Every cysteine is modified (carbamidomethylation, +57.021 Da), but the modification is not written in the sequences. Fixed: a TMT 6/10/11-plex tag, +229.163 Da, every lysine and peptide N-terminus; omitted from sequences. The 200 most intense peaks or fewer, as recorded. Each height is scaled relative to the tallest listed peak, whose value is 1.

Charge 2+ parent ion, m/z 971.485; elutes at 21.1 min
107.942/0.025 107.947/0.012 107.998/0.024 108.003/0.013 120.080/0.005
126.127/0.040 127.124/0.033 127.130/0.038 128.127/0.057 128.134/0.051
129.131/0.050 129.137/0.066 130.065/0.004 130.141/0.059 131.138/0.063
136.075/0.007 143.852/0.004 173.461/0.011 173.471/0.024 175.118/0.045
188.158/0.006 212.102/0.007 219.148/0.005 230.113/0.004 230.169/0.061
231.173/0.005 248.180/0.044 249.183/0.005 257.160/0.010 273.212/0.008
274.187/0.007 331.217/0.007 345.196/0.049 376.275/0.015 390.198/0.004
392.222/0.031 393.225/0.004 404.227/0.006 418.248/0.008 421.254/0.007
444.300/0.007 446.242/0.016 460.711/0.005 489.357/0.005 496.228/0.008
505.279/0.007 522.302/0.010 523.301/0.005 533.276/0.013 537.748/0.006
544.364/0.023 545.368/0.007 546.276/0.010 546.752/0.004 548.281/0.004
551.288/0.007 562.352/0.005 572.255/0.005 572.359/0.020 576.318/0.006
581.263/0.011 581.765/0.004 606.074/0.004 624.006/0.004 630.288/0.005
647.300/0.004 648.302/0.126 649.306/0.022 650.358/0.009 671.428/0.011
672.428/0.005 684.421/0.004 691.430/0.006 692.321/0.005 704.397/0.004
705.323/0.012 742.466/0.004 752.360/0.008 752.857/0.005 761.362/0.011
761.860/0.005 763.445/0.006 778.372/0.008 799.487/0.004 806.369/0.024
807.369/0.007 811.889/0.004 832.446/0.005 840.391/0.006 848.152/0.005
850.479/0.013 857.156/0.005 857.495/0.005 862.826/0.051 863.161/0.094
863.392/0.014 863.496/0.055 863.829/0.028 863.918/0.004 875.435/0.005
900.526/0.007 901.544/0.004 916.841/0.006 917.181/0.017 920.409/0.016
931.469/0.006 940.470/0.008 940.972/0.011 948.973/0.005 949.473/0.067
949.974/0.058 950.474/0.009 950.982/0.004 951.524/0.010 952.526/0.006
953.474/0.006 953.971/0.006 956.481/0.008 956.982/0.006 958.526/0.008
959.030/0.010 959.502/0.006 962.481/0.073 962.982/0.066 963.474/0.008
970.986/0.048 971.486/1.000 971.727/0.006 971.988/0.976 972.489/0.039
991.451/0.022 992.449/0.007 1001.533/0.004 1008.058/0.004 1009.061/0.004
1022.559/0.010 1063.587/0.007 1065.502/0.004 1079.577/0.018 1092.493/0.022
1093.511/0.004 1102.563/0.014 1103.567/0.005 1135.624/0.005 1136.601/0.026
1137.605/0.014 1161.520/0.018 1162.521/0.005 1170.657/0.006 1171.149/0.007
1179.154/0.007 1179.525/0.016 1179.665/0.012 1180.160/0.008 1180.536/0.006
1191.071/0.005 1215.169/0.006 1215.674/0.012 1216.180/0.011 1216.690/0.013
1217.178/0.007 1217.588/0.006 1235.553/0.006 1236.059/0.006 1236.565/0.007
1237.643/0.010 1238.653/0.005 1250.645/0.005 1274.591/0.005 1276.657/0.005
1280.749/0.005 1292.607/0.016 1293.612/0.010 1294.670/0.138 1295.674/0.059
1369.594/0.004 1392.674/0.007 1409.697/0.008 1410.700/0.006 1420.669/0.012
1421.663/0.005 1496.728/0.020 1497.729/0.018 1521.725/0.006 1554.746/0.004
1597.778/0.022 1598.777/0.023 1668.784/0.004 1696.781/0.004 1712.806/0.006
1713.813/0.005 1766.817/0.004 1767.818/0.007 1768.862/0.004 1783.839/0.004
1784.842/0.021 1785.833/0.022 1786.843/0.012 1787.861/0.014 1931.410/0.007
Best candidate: DTSDGTGGATSLQTFVR - 99%
Theoretical neutral mass: 1940.9642 Da; Matched intensity: 73%; Protein's organism: Chaetomium thermophilum; Measured neutral mass: 1940.955 Da; Order not shown by the fragments: none
Explained peaks: 120.08 [imm. F], 126.13 [reporter ion], 127.12 [reporter ion], 127.13 [reporter ion], 128.13 [reporter ion], 128.13 [reporter ion], 129.13 [reporter ion], 129.14 [reporter ion], 130.14 [reporter ion], 131.14 [reporter ion], 175.12 [y1], 212.10 [int. QT-H2O], 230.11 [int. QT], 230.17 [intact tag], 231.17 [intact tag 13C], 257.16 [y2-NH3], 274.19 [y2], 345.20 [b1], 404.23 [y3-NH3], 418.25 [a2], 421.25 [y3], 446.24 [b2], 505.28 [a3], 522.30 [y4], 523.30 [y4 13C], 533.28 [b3], 630.29 [b4-H2O], 648.30 [b4], 649.31 [b4 13C], 650.36 [y5], 705.32 [b5], 763.45 [y6], 778.37 [a6], 806.37 [b6], 807.37 [b6 13C], 850.48 [y7], 863.39 [b7], 920.41 [b8], 951.52 [y8], 952.53 [y8 13C], 962.48 [precursor-H2O^2+], 962.98 [precursor-H2O^2+ 13C], 971.49 [precursor^2+], 971.99 [precursor^2+ 13C], 972.49 [precursor^2+ 13C2], 991.45 [b9], 992.45 [b9 13C], 1022.56 [y9], 1079.58 [y10], 1092.49 [b10], 1136.60 [y11], 1137.61 [y11 13C], 1161.52 [b11-H2O], 1162.52 [b11-H2O 13C], 1179.53 [b11], 1180.54 [b11 13C], 1237.64 [y12], 1238.65 [y12 13C], 1274.59 [b12-H2O], 1276.66 [y13-H2O], 1292.61 [b12], 1293.61 [b12 13C], 1294.67 [y13], 1295.67 [y13 13C], 1392.67 [y14-NH3], 1409.70 [y14], 1410.70 [y14 13C], 1420.67 [b13], 1421.66 [b13 13C], 1496.73 [y15], 1497.73 [y15 13C], 1521.73 [b14], 1597.78 [y16], 1598.78 [y16 13C], 1668.78 [b15]

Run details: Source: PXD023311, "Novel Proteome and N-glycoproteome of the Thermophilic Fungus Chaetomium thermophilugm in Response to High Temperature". In terms of species, the sample is from Thermochaetoides thermophila. Experimental condition: strain: CGMCC 3.17990; material: mycelium; medium: CCM medium; time: 3 days growth; temperature: 30, 50 and 55 °C mixed in one TMT set; fraction: 14. The digestion used trypsin. Spectra were acquired by HCD fragmentation; the instrument was Q Exactive Plus.